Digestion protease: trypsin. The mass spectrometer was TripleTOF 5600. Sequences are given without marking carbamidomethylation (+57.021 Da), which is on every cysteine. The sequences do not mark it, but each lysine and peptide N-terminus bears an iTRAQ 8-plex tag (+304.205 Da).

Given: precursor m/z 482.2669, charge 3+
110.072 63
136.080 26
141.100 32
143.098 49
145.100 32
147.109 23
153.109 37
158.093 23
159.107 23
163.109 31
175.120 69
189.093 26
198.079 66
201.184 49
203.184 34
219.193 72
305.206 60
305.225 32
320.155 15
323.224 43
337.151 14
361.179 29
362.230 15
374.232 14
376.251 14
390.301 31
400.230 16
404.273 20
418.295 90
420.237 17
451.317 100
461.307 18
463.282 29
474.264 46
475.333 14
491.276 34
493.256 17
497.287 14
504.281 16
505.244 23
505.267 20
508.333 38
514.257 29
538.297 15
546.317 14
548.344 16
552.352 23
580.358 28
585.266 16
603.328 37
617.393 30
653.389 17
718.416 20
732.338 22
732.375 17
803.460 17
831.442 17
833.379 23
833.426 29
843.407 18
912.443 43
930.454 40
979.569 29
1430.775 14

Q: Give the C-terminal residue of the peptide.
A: Arginine, written R.

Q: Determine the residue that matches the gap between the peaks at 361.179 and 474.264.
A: A residue mass of 113.084, that of leucine or isoleucine (L/I), matches the observed gap of 113.085.

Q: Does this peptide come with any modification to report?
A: No, none.

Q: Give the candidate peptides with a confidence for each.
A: IPPTEEIADR
Conf.: near certain, 99%

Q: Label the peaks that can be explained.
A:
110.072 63 ?
136.080 26 ?
141.100 32 ?
143.098 49 ?
145.100 32 ?
147.109 23 ?
153.109 37 ?
158.093 23 y1-NH3
159.107 23 ?
163.109 31 ?
175.120 69 y1
189.093 26 ?
198.079 66 ?
201.184 49 ?
203.184 34 ?
219.193 72 ?
305.206 60 ?
305.225 32 ?
320.155 15 ?
323.224 43 ?
337.151 14 ?
361.179 29 y3
362.230 15 ?
374.232 14 ?
376.251 14 ?
390.301 31 a1
400.230 16 ?
404.273 20 ?
418.295 90 b1
420.237 17 ?
451.317 100 ?
461.307 18 ?
463.282 29 ?
474.264 46 y4
475.333 14 ?
491.276 34 ?
493.256 17 ?
497.287 14 ?
504.281 16 ?
505.244 23 y9-H2O²⁺
505.267 20 ?
508.333 38 ?
514.257 29 y9²⁺
538.297 15 ?
546.317 14 ?
548.344 16 ?
552.352 23 ?
580.358 28 ?
585.266 16 ?
603.328 37 ?
617.393 30 ?
653.389 17 ?
718.416 20 ?
732.338 22 y6
732.375 17 ?
803.460 17 ?
831.442 17 ?
833.379 23 ?
833.426 29 ?
843.407 18 ?
912.443 43 y8-H2O
930.454 40 y8
979.569 29 ?
1430.775 14 ?